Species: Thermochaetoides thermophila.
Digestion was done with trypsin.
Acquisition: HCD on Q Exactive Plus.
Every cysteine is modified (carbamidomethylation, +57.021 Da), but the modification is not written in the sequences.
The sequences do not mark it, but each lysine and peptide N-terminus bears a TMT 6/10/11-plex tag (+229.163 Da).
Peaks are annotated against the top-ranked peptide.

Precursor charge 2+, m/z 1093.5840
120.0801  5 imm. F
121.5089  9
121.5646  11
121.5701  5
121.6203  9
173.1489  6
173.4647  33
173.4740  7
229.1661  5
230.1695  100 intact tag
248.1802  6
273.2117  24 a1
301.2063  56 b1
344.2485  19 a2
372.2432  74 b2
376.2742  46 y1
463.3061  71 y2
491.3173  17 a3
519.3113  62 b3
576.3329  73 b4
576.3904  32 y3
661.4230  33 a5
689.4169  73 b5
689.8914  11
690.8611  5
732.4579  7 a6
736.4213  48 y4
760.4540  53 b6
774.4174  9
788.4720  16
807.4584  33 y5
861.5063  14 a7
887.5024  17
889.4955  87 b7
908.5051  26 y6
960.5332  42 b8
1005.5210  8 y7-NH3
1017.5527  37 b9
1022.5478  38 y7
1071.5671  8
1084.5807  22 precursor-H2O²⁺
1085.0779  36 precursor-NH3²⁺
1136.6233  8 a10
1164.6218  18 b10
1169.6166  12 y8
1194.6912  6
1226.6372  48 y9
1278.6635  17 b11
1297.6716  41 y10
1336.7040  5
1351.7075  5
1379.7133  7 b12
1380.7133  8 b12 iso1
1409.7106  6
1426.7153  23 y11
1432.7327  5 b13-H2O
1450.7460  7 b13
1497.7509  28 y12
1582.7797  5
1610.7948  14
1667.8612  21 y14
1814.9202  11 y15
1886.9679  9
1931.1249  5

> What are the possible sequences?
AAFGLAEAGFNTACISK
Probability: 99%
Lower-ranked matches: none